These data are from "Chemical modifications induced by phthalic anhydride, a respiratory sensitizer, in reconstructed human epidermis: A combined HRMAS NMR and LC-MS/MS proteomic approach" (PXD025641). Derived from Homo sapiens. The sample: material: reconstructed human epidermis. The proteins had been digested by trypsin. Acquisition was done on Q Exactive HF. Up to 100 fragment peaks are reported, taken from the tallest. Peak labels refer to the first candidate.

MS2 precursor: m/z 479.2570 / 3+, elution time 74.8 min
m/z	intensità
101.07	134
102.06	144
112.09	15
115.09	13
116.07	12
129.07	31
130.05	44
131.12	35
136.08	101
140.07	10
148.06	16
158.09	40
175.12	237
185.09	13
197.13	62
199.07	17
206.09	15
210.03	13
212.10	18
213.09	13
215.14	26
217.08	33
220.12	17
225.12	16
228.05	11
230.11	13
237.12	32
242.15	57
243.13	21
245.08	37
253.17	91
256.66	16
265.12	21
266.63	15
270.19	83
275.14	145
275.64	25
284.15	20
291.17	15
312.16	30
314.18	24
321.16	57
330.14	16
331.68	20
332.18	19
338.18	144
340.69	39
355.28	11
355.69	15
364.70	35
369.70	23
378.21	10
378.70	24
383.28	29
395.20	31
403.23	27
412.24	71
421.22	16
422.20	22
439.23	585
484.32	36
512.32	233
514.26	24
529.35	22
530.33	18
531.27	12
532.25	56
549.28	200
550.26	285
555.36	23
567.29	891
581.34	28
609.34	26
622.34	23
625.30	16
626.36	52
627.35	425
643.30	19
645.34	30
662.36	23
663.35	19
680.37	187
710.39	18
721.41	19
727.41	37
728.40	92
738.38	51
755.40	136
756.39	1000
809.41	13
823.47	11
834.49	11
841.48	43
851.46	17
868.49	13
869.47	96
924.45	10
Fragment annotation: 175.12 -> y(1), 338.18 -> y(2), 680.37 -> y(4), 340.69 -> y(4)^2, 809.41 -> y(5), 242.15 -> b(2), 756.39 -> b(6), 378.70 -> b(6)^2, 158.09 -> y(1)-17, 321.16 -> y(2)-17, 332.18 -> y(4)-17^2, 645.34 -> y(9)-18^2, 225.12 -> b(2)-17, 369.70 -> b(6)-18^2, 101.07 -> a(1), 102.06 -> imm E, 112.09 -> imm R-17, 136.08 -> imm Y
Candidates, best first:
1. QLKAWEWRYR | 65%
2. other | 35%
Precursor neutral mass: 1434.749 Da